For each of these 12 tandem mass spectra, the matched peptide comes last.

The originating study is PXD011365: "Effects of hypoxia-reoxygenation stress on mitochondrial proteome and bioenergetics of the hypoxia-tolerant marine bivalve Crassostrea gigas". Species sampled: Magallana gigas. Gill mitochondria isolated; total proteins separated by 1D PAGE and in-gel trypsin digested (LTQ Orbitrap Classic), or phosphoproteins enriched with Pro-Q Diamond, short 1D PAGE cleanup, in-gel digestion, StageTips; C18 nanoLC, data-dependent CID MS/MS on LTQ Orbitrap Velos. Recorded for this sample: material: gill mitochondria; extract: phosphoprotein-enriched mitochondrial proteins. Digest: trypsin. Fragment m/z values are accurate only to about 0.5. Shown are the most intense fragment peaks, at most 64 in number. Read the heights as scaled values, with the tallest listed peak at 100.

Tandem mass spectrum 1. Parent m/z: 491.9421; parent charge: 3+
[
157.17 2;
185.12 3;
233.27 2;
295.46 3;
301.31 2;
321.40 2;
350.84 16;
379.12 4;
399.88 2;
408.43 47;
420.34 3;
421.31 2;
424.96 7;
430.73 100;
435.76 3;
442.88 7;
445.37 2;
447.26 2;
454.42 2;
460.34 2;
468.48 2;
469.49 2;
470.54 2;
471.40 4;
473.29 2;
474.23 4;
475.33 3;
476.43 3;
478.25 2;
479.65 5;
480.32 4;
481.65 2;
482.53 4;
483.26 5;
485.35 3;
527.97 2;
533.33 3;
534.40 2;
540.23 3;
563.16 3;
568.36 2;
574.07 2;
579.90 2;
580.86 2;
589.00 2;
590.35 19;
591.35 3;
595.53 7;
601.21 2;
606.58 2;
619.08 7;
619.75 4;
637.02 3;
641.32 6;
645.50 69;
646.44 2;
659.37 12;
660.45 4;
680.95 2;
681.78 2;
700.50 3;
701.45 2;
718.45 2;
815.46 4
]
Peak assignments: b2 = 185.12 | y7-H2O++ = 350.84 | y8++ = 408.43 | y4 = 420.34 | y5 = 533.33 | y6 = 590.35 | y6 isotope = 591.35 | y12++ = 645.50 | b6 = 659.37 | b6 isotope = 660.45 | y13++ = 680.95 | y8 = 815.46
Candidate sequences: {"LAPITYPQGLAMAK": "confident, 99%"}
Monoisotopic mass: 1472.8061 Da; Mass error: -1.1 ppm; Explained intensity: 42%; Residues the ladder does not order: P3-Y6, P7-Q8, A11-K14

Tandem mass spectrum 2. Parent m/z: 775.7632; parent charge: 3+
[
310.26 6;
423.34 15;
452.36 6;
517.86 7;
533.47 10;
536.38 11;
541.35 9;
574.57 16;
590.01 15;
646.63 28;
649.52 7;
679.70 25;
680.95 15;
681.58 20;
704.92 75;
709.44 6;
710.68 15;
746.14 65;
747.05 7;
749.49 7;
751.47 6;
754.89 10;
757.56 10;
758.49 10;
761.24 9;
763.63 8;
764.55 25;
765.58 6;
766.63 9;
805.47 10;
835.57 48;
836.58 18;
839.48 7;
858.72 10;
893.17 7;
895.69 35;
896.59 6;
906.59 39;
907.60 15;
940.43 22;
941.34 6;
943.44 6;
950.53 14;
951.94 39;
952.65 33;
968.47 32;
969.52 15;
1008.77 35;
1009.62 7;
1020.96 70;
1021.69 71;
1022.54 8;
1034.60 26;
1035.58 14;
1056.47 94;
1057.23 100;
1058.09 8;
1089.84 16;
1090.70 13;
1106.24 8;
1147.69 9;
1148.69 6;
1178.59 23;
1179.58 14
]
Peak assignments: y2 = 310.26 | y3 = 423.34 | y9++ = 517.86 | b10++ = 533.47 | y4 = 536.38 | b6 = 541.35 | y10++ = 574.57 | b11++ = 590.01 | b12++ = 646.63 | y5 = 649.52 | y12++ = 679.70 | b13++ = 710.68 | b14++ = 746.14 | y13++ = 761.24 | y6 = 764.55 | y6 isotope = 765.58 | b8 = 805.47 | y7 = 835.57 | y7 isotope = 836.58 | y15++ = 893.17 | b17++ = 895.69 | y8 = 906.59 | y8 isotope = 907.60 | b9-H2O = 950.53 | b18++ = 951.94 | b9 = 968.47 | b9 isotope = 969.52 | b19++ = 1008.77 | y9 = 1034.60 | y9 isotope = 1035.58 | y10 = 1147.69 | y10 isotope = 1148.69 | b11 = 1178.59 | b11 isotope = 1179.58
Candidate sequences: {"SPSVGLYTYPILQAADILLYK": "confident, 99%"}
Monoisotopic mass: 2324.2668 Da; Mass error: +0.4 ppm; Explained intensity: 50%; Residues the ladder does not order: S1-L6, Y7-T8, Y20-K21

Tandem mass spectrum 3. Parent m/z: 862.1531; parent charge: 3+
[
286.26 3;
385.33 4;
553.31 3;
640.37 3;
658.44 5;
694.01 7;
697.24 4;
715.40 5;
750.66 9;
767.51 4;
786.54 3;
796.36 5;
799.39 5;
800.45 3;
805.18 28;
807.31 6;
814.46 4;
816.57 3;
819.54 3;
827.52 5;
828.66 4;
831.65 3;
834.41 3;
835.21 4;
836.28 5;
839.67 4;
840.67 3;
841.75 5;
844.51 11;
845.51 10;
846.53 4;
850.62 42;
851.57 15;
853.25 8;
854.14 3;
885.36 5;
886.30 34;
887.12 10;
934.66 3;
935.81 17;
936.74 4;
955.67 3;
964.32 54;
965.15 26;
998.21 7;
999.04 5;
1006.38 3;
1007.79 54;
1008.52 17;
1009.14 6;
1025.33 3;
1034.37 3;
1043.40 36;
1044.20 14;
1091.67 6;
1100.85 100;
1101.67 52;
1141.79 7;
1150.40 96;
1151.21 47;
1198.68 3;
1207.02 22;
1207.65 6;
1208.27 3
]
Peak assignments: b3 = 286.26 | b4 = 385.33 | b6-H2O = 553.31 | b7-H2O = 640.37 | b7 = 658.44 | y14++ = 750.66 | y24+++ = 805.18 | b9 = 814.46 | y16++ = 850.62 | b10 = 885.36 | y17++ = 886.30 | y18++ or b20++ = 935.81 | y19++ = 964.32 | y20++ = 1007.79 | y21++ = 1043.40 | y22++ = 1100.85 | y23++ = 1150.40 | y24++ = 1207.02
Candidate sequences: {"TAIVDASGVASLLSTAEAVITEIPKK": "confident, 99%"}
Monoisotopic mass: 2583.4371 Da; Mass error: +0.1 ppm; Explained intensity: 59%; Residues the ladder does not order: T1-A2, G8-V9, S11-L12, L13-K26

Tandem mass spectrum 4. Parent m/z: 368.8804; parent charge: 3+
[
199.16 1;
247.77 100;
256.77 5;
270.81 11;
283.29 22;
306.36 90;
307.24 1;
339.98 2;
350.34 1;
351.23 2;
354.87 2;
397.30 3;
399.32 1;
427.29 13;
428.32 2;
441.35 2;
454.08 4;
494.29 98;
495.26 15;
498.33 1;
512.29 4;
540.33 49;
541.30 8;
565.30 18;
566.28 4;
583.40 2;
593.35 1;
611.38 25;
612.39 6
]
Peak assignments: y4++ = 247.77 | b5++ = 270.81 | y5++ = 283.29 | b6++ = 306.36 | y3 = 397.30 | b4 = 427.29 | b4 isotope = 428.32 | y8++ = 454.08 | y4 = 494.29 | y4 isotope = 495.26 | b5 = 540.33 | b5 isotope = 541.30 | y5 = 565.30 | y5 isotope = 566.28 | b6 = 611.38 | b6 isotope = 612.39
Candidate sequences: {"VVDLLAPYSK": "confident, 99%"}
Monoisotopic mass: 1103.6227 Da; Mass error: -3.0 ppm; Explained intensity: 95%; Residues the ladder does not order: D3-L4, Y8-K10

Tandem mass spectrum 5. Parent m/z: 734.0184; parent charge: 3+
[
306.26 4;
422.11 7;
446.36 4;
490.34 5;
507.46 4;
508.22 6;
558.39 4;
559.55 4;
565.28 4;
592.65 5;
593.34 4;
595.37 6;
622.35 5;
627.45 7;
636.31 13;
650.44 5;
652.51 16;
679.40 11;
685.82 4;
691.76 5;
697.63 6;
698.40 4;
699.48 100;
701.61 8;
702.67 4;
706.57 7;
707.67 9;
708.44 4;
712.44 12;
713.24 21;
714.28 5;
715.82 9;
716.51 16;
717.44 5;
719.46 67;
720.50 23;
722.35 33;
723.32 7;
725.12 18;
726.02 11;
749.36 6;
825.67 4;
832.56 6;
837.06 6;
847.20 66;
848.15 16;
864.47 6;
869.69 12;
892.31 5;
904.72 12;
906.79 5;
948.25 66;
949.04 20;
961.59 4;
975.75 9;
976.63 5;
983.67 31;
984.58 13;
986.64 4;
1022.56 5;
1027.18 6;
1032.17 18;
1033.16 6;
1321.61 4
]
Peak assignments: y12++ = 697.63 | y7 = 847.20 | y7 isotope = 848.15 | y16++ = 904.72 | b17++ = 906.79 | y8 = 948.25 | y18++ = 983.67
Candidate sequences: {"M(+15.99)SASDPNSSIFVTDTDKQIK": "confident, 99%"}
Monoisotopic mass: 2199.0365 Da; Mass error: -1.4 ppm; Explained intensity: 24%; Residues the ladder does not order: M1-S2, A3-S4, D5-S8, S9-V12, D14-K17, Q18-K20

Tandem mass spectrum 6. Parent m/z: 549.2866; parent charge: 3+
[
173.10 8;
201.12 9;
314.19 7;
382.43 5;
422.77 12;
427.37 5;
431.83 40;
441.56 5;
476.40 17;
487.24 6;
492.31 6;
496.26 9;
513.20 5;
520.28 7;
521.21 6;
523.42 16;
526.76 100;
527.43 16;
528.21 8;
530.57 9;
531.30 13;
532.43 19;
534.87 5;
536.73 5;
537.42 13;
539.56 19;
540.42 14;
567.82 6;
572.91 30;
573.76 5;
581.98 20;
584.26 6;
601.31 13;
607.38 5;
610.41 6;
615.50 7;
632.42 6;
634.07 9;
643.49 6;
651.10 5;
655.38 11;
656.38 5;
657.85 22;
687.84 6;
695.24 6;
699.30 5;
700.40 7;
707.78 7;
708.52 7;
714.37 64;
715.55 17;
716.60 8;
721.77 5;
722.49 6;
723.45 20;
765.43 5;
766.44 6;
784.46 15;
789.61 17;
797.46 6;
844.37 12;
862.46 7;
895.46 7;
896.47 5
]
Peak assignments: a2 = 173.10 | b2 = 201.12 | b3 = 314.19 | y8-H2O++ = 422.77 | b4 = 427.37 | y8++ = 431.83 | y4 = 476.40 | y9++ = 496.26 | y11-H2O++ = 601.31 | y5 = 607.38 | y11++ = 610.41 | b12++ = 643.49 | b6 = 655.38 | b6 isotope = 656.38 | y12-H2O++ = 657.85 | y6 = 708.52 | y13-H2O++ = 714.37 | y13++ = 723.45 | y7 = 765.43 | b7-H2O = 766.44 | b7 = 784.46 | y8 = 862.46
Candidate sequences: {"SILIDLEPGTMDSVR": "confident, 98%"}
Monoisotopic mass: 1644.8393 Da; Mass error: -0.8 ppm; Explained intensity: 38%; Residues the ladder does not order: S1-I2, D5-L6, S13-R15

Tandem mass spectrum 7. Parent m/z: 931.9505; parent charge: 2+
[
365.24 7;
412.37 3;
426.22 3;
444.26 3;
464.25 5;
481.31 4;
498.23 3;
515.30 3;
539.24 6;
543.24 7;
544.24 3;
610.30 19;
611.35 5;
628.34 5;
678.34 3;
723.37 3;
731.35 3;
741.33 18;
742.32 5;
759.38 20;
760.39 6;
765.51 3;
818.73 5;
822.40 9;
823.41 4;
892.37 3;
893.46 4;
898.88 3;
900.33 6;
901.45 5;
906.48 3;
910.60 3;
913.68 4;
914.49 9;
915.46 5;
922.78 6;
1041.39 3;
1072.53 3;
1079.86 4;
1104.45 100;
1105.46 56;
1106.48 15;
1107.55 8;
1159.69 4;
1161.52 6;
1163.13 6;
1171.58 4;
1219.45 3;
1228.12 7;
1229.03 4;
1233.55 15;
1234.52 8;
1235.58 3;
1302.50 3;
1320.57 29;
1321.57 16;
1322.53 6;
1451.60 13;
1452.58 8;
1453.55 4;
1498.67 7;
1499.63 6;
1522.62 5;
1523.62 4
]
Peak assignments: y3 = 365.24 | y4 = 464.25 | a6 = 515.30 | b6 = 543.24 | y6 = 678.34 | a8 = 731.35 | b8-H2O = 741.33 | b8 = 759.38 | b8 isotope = 760.39 | y8 = 822.40 | y8 isotope = 823.41 | y9 = 893.46 | b11 = 1041.39 | y11 = 1104.45 | y11 isotope = 1105.46 | y12 = 1233.55 | y12 isotope = 1234.52 | y13-H2O = 1302.50 | y13 = 1320.57 | y13 isotope = 1321.57 | y14 = 1451.60 | y14 isotope = 1452.58 | b16 = 1498.67 | b16 isotope = 1499.63 | y15 = 1522.62 | y15 isotope = 1523.62
Candidate sequences: {"VGALAMSEPNAGSDVVSMK": "confident, 99%"}
Monoisotopic mass: 1861.8914 Da; Mass error: -2.6 ppm; Explained intensity: 65%; Residues the ladder does not order: V1-L4, P9-N10, G12-S13, D14-V15, S17-K19

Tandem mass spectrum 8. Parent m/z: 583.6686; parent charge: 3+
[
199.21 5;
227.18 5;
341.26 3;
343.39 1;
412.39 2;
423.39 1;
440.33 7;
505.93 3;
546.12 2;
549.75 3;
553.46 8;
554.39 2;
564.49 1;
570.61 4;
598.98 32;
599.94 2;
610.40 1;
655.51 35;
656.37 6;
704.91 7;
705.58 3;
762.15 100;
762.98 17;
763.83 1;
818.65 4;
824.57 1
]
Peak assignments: a2 = 199.21 | b2 = 227.18 | b3 = 341.26 | a4 = 412.39 | b4 = 440.33 | y9++ = 505.93 | b5 = 553.46 | b5 isotope = 554.39 | y10++ = 570.61 | y11++ = 598.98 | b6 = 610.40 | y12++ = 655.51 | y13++ = 704.91 | y14++ = 762.15
Candidate sequences: {"IINVIGEPIDERGPVK": "confident, 99%"}
Monoisotopic mass: 1747.9832 Da; Mass error: +0.4 ppm; Explained intensity: 83%; Residues the ladder does not order: P8-K16

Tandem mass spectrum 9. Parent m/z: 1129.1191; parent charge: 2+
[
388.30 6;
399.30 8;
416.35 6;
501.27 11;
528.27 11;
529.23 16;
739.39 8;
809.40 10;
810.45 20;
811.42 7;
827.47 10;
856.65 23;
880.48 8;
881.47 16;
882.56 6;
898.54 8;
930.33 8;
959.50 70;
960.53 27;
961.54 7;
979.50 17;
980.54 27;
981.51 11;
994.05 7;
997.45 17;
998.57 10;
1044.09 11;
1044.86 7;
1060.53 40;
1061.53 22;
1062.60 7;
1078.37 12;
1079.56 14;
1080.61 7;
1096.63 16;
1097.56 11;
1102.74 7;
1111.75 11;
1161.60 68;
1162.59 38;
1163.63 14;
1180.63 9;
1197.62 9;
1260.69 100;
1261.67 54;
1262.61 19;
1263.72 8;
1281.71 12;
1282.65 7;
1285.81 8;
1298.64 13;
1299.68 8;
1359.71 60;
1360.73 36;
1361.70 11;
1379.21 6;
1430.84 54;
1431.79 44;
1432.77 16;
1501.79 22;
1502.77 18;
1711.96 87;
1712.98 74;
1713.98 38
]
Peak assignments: b5 = 399.30 | b6-H2O = 528.27 | b6-NH3 = 529.23 | b8-NH3 = 739.39 | b9-H2O = 809.40 | b9-NH3 = 810.45 | b9-NH3 isotope = 811.42 | b9 = 827.47 | y17++ = 856.65 | b10-H2O = 880.48 | b10-NH3 = 881.47 | b10-NH3 isotope = 882.56 | b10 = 898.54 | y18++ = 930.33 | y9 = 959.50 | y9 isotope = 960.53 | b11-H2O = 979.50 | b11-NH3 = 980.54 | b11-NH3 isotope = 981.51 | b11 = 997.45 | b11 isotope = 998.57 | y21++ = 1044.09 | y10 = 1060.53 | y10 isotope = 1061.53 | b12-NH3 = 1079.56 | b12-NH3 isotope = 1080.61 | b12 = 1096.63 | b12 isotope = 1097.56 | y11 = 1161.60 | y11 isotope = 1162.59 | b13-NH3 = 1180.63 | b13 = 1197.62 | y12 = 1260.69 | y12 isotope = 1261.67 | b14-NH3 = 1281.71 | b14-NH3 isotope = 1282.65 | b14 = 1298.64 | b14 isotope = 1299.68 | y13 = 1359.71 | y13 isotope = 1360.73 | y14 = 1430.84 | y14 isotope = 1431.79 | y15 = 1501.79 | y15 isotope = 1502.77 | y17 = 1711.96 | y17 isotope = 1712.98
Candidate sequences: {"GIGNGFPLAAVVTTPEIALSMAK": "probable, 90%"}
Monoisotopic mass: 2256.2188 Da; Mass error: +2.2 ppm; Explained intensity: 85%; Residues the ladder does not order: G1-I2, G3-G5, P7-L8, P15-K23

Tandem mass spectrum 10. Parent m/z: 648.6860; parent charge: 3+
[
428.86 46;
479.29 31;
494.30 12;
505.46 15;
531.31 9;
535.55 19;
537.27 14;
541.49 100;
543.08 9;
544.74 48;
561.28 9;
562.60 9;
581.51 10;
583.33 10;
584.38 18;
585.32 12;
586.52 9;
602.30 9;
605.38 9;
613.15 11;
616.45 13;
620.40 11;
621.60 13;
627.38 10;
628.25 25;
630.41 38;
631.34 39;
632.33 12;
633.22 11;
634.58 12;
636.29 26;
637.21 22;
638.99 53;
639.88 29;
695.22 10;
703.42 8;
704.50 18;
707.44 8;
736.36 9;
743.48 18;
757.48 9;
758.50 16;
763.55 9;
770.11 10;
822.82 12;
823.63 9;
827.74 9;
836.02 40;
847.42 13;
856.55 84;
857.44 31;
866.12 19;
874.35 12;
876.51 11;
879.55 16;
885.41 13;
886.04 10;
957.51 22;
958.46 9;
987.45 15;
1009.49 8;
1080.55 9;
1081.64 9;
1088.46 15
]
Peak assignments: b10-H2O++ or y7++ = 428.86 | y8++ = 479.29 | b11++ = 494.30 | b5 = 531.31 | b12++ = 544.74 | b6 = 602.30 | a7 = 631.34 | y14++ = 707.44 | b17++ = 836.02 | y7 = 856.55 | y7 isotope = 857.44 | y17++ = 866.12 | b10 = 874.35 | b18++ = 885.41 | y8 = 957.51 | y8 isotope = 958.46 | b11 = 987.45 | b12 = 1088.46
Candidate sequences: {"NVGM(+15.99)IAGGTGITPMLQLVR": "probable, 90%"}
Monoisotopic mass: 1943.0332 Da; Mass error: +1.5 ppm; Explained intensity: 38%; Residues the ladder does not order: N1-V2, G3-I5, G7-G10, P13-L17

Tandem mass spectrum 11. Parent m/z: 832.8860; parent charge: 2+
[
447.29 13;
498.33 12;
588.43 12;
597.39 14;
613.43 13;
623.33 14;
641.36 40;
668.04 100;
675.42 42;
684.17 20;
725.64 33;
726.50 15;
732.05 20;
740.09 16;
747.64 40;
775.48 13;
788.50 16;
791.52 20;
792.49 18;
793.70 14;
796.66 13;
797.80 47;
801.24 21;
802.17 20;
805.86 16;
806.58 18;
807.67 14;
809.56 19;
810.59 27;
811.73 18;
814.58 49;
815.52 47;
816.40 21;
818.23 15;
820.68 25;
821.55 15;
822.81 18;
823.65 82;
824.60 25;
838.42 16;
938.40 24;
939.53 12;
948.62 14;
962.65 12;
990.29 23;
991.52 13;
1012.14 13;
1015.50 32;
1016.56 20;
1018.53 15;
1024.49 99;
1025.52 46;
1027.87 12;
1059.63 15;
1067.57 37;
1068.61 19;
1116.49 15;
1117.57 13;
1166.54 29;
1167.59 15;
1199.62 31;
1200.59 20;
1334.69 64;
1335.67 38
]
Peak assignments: y5 = 588.43 | b6-H2O = 623.33 | b6 = 641.36 | y11++ = 668.04 | y6 = 675.42 | y12++ = 732.05 | y13++ = 775.48 | p-H2O++ = 823.65 | y7 = 838.42 | y8 = 1024.49 | y8 isotope = 1025.52 | y11 = 1334.69 | y11 isotope = 1335.67
Candidate sequences: {"DSQPNVWYSLNGER": "probable, 95%"}
Monoisotopic mass: 1663.7590 Da; Mass error: -1.0 ppm; Explained intensity: 36%; Residues the ladder does not order: P4-V6, L10-R14

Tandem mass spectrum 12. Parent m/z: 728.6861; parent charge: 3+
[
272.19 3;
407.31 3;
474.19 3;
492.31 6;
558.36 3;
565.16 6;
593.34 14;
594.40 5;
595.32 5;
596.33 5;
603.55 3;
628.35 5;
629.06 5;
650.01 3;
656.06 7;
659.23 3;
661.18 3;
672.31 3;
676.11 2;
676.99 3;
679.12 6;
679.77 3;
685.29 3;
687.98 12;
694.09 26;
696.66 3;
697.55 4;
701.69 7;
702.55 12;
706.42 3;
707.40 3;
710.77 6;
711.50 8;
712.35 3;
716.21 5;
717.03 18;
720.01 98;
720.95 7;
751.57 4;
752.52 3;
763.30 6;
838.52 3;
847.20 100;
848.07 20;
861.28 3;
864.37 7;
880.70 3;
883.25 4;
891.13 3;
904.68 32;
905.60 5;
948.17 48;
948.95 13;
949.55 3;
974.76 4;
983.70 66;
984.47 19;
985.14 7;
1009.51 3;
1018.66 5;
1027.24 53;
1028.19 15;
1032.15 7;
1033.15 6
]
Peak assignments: y15++ or y7 = 847.20 | y16++ = 904.68 | y17++ = 948.17 | y18++ = 983.70 | y19++ = 1027.24
Candidate sequences: {"MSASDPNSSIFVTDTDKQIK": "probable, 90%"}
Monoisotopic mass: 2183.0416 Da; Mass error: -2.4 ppm; Explained intensity: 39%; Residues the ladder does not order: D5-K20